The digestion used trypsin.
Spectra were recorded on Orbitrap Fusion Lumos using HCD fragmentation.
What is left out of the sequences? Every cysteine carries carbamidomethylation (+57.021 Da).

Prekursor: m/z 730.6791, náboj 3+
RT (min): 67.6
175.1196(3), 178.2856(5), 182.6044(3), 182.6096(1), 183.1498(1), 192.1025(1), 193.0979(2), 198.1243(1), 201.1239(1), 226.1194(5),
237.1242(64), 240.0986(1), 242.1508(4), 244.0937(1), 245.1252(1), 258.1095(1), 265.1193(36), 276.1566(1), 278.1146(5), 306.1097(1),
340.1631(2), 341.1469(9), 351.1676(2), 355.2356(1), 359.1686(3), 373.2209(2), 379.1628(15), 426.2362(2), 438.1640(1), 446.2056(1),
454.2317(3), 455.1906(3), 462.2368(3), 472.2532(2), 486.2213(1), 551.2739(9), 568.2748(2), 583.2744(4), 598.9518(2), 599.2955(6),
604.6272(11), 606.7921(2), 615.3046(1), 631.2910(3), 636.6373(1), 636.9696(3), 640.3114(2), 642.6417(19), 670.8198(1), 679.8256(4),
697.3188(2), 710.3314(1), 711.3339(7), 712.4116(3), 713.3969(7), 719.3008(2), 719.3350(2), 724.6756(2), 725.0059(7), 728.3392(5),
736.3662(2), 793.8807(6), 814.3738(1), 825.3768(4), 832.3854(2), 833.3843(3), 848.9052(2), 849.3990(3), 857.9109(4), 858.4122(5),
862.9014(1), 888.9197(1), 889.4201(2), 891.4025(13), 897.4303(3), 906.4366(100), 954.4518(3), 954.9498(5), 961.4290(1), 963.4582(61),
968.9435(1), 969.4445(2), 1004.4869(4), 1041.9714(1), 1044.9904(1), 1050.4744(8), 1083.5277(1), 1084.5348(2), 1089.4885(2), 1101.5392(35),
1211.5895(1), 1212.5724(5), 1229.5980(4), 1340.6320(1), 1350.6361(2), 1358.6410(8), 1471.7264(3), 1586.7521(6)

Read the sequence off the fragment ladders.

The precursor's neutral mass is 2189.015 Da, given m/z 730.6791 and charge 3+.

Beginning at water plus a proton (19.018), read the y ions from the C-terminus:
y2 276.1566: +257.1388 = a gap consistent with E + K, or R + T
y3 462.2368: +186.0802 = W
y4 599.2955: +137.0587 = H
y5 728.3392: +129.0437 = E
y6 891.4025: +163.0633 = Y
y7 1004.4869: +113.0844 = L/I
y8 1101.5392: +97.0523 = P
y9 1229.5980: +128.0588 = Q
y10 1358.6410: +129.0430 = E
y11 1471.7264: +113.0854 = L/I
y12 1586.7521: +115.0257 = D
Subtracting the last y ion from MH+: 603.27 = a gap of unknown composition

b series read N-terminus first; origin at a proton (1.007):
b2 265.1193: +264.1120 = a gap consistent with T + Y
b3 379.1628: +114.0435 = N
b 719.3008: +340.1380 = a gap of unknown composition
b 832.3854: +113.0846 = L/I
b 961.4290: +129.0436 = E
b 1089.4885: +128.0595 = Q

From b 379.1628, y 1586.7521 and the neutral mass: 225.12 = a gap consistent with P + Q

Result: (264.1120 Da)N(225.12 Da)DLEQPLYEHW(257.1388 Da), incomplete where a mass is shown. I and L are not distinguished.

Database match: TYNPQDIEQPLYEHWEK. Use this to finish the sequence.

Gap 264.1120 -> TY (264.111)
Gap 225.12 -> PQ (225.111)
Gap 257.1388 -> EK (257.138)
Calculated mass 2189.007 Da; observed 2189.015 Da.

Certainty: almost certain, 99%
Matched peaks: 198.1243 is int PQ-CO, 226.1194 is int PQ, 237.1242 is a2, 240.0986 is int EQ-H2O, 244.0937 is int QD, 258.1095 is int EQ, 265.1193 is b2, 276.1566 is y2, 278.1146 is int YN, 340.1631 is int NPQ, 341.1469 is int PQD, 351.1676 is a3, 379.1628 is b3, 446.2056 is y6++, 454.2317 is int PQDI, 455.1906 is int NPQD, 462.2368 is y3, 486.2213 is int QDIE, 551.2739 is y8++, 583.2744 is int PQDIE, 599.2955 is y4, 604.6272 is y14+++, 606.7921 is y9-NH3++, 615.3046 is y9++, 640.3114 is int PLYEH, 642.6417 is y15+++, 670.8198 is y10-H2O++, 679.8256 is y10++, 710.3314 is y5-H2O, 711.3339 is int PQDIEQ, 719.3008 is b6, 724.6756 is parent-H2O+++, 725.0059 is parent-NH3+++, 728.3392 is y5, 736.3662 is y11++, 793.8807 is y12++, 814.3738 is b7-H2O, 832.3854 is b7, 848.9052 is y13-H2O++, 849.3990 is y13-NH3++, 857.9109 is y13++, 858.4122 is y13++ isotope, 891.4025 is y6, 897.4303 is y14-H2O++, 906.4366 is y14++, 954.4518 is y15-H2O++, 954.9498 is y15-NH3++, 961.4290 is b8, 963.4582 is y15++, 1004.4869 is y7, 1044.9904 is y16++, 1083.5277 is y8-H2O, 1084.5348 is y8-H2O isotope, 1089.4885 is b9, 1101.5392 is y8, 1211.5895 is y9-H2O, 1212.5724 is y9-NH3, 1229.5980 is y9, 1340.6320 is y10-H2O, 1358.6410 is y10, 1471.7264 is y11, 1586.7521 is y12